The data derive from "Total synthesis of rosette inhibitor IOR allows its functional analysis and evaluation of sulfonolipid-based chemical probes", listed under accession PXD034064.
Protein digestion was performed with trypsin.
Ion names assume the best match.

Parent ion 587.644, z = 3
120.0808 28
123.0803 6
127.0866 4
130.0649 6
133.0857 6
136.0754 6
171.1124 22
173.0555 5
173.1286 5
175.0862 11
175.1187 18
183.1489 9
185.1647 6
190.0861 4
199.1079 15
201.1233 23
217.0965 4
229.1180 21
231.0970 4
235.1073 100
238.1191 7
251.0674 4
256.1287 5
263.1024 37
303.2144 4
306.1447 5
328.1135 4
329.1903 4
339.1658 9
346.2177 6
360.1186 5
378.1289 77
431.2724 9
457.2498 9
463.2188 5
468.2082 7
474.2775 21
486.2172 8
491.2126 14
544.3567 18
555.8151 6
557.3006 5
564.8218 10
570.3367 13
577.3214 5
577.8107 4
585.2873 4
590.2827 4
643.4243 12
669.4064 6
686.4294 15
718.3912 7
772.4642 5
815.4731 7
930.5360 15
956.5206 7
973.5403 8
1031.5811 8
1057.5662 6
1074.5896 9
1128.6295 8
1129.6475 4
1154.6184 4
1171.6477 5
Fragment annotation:
175.12: y1 +R
346.22: y2 +K(carb)
474.28: y3 +Q
686.43: y5 +VL
815.47: y6 +E
973.54: y8 +GT
1074.59: y9 +T
1171.65: y10 +P
263.10: b2 +DF
378.13: b3 +D
491.21: b4 +L
590.28: b5 +V
329.19: y2-NH3
457.25: y3-NH3
570.34: y4-NH3
669.41: y5-NH3
956.52: y8-NH3
1057.57: y9-NH3
1154.62: y10-NH3
577.32: y10-H2O^2+
577.81: y10-NH3^2+
360.12: b3-H2O
235.11: a2
463.22: a4
171.11: internal PT-CO
199.11: internal PT
201.12: internal DL-CO
229.12: internal DL
231.10: internal TE
238.12: internal PTG-H2O
256.13: internal PTG
486.22: internal PTGTE
585.29: internal PTGTEV
120.08: immonium F
Match: DFDLVPTGTEVLQK(carb)R, probability 0.90
Mods: carbamylation on K14; Explained intensity: 72%; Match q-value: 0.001; Residues whose order the peaks leave open: D1-F2, G8-T9, V11-L12